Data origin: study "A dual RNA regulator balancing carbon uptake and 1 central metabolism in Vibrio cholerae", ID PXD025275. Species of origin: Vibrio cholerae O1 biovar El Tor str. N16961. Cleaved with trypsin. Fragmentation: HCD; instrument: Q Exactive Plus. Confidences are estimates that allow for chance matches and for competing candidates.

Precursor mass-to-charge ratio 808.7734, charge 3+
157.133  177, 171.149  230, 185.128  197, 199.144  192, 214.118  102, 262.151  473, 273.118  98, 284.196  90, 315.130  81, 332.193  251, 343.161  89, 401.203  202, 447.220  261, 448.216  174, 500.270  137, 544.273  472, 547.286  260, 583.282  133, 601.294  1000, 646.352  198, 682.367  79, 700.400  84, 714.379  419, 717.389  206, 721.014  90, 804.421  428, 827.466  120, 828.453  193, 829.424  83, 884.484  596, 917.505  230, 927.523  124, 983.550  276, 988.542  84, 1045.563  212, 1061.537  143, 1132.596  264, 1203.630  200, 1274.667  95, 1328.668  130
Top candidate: VVSDVSLQVESGQIVGLLGPN[+0.9840]GAGK
Est. probability: 98%
Elemental formula: C105H178N28O37
Calculated monoisotopic mass: 2423.2908 Da
Precursor mass error: +3.1 ppm
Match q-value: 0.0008
Protein's organism: Vibrio cholerae
Explained peaks:
157.133  177 unassigned, 171.149  230 a2, 185.128  197 unassigned, 199.144  192 b2, 214.118  102 unassigned, 262.151  473 unassigned, 273.118  98 internal SGQ, 284.196  90 internal GLL, 315.130  81 unassigned, 332.193  251 y4, 343.161  89 unassigned, 401.203  202 b4, 447.220  261 y5, 448.216  174 unassigned, 500.270  137 b5, 544.273  472 y6, 547.286  260 unassigned, 583.282  133 unassigned, 601.294  1000 y7, 646.352  198 unassigned, 682.367  79 unassigned, 700.400  84 unassigned, 714.379  419 y8, 717.389  206 unassigned, 721.014  90 unassigned, 804.421  428 unassigned, 827.466  120 y9, 828.453  193 b8, 829.424  83 unassigned, 884.484  596 y10, 917.505  230 unassigned, 927.523  124 b9, 983.550  276 y11, 988.542  84 unassigned, 1045.563  212 unassigned, 1061.537  143 unassigned, 1132.596  264 unassigned, 1203.630  200 unassigned, 1274.667  95 unassigned, 1328.668  130 b13